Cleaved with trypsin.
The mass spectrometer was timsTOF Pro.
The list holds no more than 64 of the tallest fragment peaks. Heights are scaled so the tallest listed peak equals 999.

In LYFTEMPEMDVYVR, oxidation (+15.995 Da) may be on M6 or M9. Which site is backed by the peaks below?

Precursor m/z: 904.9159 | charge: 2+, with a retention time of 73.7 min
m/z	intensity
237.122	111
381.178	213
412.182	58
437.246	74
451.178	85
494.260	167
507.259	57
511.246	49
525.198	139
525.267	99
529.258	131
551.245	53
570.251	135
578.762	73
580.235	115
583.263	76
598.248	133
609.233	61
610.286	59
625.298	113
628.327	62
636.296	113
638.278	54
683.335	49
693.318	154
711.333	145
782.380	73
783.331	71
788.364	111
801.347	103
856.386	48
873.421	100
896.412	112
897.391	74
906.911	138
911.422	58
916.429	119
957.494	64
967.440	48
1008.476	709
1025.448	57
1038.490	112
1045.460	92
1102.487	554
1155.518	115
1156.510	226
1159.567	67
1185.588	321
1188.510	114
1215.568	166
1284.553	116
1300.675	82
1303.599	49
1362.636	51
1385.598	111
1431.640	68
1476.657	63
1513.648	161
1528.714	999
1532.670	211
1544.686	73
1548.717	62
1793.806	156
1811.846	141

The observation of y6 at 782.380, b6 at 801.347 and y8 at 1008.476 is consistent with M6 and inconsistent with M9. It sits on M6: LYFTEM(ox)PEMDVYVR.

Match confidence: 0.99
Labelled peaks:
* 412.182 = internal-YFT
* 437.246 = y3
* 507.259 = b4-H2O
* 525.198 = internal-FTEM(ox)
* 525.267 = b4
* 636.296 = b5-H2O
* 782.380 = y6
* 783.331 = b6-H2O
* 801.347 = b6
* 911.422 = y7
* 1008.476 = y8
* 1155.518 = y9
* 1284.553 = y10
* 1385.598 = y11
* 1532.670 = y12